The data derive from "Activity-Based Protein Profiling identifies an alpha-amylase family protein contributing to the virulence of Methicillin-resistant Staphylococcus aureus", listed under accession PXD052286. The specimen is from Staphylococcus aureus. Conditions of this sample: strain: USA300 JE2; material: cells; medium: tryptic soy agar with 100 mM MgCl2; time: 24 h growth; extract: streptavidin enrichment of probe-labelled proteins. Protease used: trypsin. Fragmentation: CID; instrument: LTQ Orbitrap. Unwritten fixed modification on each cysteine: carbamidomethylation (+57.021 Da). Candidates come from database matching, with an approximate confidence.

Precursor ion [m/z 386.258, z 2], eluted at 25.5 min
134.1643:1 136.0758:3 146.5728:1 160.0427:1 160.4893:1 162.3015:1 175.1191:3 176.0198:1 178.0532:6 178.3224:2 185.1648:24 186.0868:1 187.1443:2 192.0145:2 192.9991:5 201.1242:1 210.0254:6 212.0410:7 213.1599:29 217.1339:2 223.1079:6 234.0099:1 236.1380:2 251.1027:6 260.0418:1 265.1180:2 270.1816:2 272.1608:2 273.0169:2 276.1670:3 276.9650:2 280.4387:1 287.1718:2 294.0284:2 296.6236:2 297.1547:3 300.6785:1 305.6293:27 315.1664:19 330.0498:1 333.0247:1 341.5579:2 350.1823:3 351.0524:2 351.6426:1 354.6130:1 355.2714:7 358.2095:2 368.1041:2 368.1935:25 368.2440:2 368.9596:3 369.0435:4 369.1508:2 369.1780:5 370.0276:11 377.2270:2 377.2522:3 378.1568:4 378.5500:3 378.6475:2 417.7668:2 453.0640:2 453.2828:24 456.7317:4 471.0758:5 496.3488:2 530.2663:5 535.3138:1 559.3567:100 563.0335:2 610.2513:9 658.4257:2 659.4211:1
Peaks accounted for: y1 = 175.1191, y2 = 276.1670, y5 = 559.3567, y6 = 658.4257, b2 = 213.1599, b3 = 270.1816, b5 = 496.3488, a2 = 185.1648, precursor-H2O 2+ = 377.2522
Putative peptide: LVGLITR [more likely than not, 80%]
Precursor neutral mass: 770.501 Da